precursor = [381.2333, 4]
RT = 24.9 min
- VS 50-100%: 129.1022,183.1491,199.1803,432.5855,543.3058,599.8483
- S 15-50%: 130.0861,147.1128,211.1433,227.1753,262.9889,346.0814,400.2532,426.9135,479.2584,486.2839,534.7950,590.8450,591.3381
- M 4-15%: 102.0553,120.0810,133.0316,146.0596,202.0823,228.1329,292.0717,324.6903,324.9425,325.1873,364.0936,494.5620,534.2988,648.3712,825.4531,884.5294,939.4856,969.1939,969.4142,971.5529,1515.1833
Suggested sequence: ILPLNSAERKPGVK (confidence 0.99)
PTMs: none | Molecular formula: C68H120N20O19 | Monoisotopic mass: 1520.9039 Da | Mass error: +0.2 ppm | Matched intensity: 83% | Bonds covered: 7 of 13 | From protein: Transmembrane protein 150C (TMEM150C, B9EJG8) | Position in protein: 37-50 | Order not shown by the fragments: A7-K10, P11-V13
What each peak is:
102.0553  Imm-E
129.1022  y1-H2O
130.0861  y1-NH3
147.1128  y1
183.1491  internal LP-CO
199.1803  a2
202.0823  internal NS
211.1433  internal LP
227.1753  b2
228.1329  internal LN
324.6903  y12(4+)
324.9425  y12(4+) M+1
325.1873  internal PLN
400.2532  y4
432.5855  y12(3+)
486.2839  y9(2+)
534.2988  y10-H2O(2+)
534.7950  y10-NH3(2+)
543.3058  y10(2+)
590.8450  y11-H2O(2+)
591.3381  y11-NH3(2+)
599.8483  y11(2+)
648.3712  y12(2+)
884.5294  y8
971.5529  y9

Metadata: Species of origin: Homo sapiens. Experimental condition: method: Q Exactive, LC-MS/MS. The digesting enzyme was trypsin. Fragmentation mode: HCD.